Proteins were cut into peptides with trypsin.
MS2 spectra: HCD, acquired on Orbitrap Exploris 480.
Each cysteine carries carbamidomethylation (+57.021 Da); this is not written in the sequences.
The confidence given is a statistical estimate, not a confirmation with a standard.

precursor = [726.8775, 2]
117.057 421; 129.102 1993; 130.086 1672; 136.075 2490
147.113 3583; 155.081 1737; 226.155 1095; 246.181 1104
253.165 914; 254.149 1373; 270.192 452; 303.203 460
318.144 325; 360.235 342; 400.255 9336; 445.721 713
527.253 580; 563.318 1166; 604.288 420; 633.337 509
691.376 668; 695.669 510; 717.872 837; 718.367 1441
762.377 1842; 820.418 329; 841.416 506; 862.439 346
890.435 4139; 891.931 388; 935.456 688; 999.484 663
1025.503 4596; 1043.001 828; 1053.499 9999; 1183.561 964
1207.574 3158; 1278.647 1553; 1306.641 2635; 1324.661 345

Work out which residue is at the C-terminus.
It is lysine (K).

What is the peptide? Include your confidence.
1) IREYAEQYPGVK (99%)

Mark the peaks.
1053.499 = b8 | 400.255 = y4 | 1025.503 = a8 | 890.435 = b7 | 147.113 = y1 | 1207.574 = b10 | 1306.641 = b11 | 136.075 = imm(Y) | 129.102 = y1-H2O | 762.377 = b6 | 155.081 = int(PG) | 130.086 = y1-NH3 | 1278.647 = a11 | 718.367 = p-NH3++ | 254.149 = int(PGV) | 563.318 = y5 | 246.181 = y2 | 1183.561 = y10 | 253.165 = b2-NH3 | 717.872 = p-H2O++ | 445.721 = b7++ | 691.376 = y6 | 527.253 = b8++ | 633.337 = b5 | 303.203 = y3 | 270.192 = b2 | 604.288 = b10++ | 862.439 = a7 | 820.418 = y7 | 318.144 = int(YPG)

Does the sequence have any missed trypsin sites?
Missed sites: 1, after R2.

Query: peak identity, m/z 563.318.
m/z: 563.318 | Ion: y5 | Description: the last 5 residues (YPGVK), charge 1+

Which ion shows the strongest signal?
m/z: 1053.499 | Ion: b8 | Description: the first 8 residues (IREYAEQY), charge 1+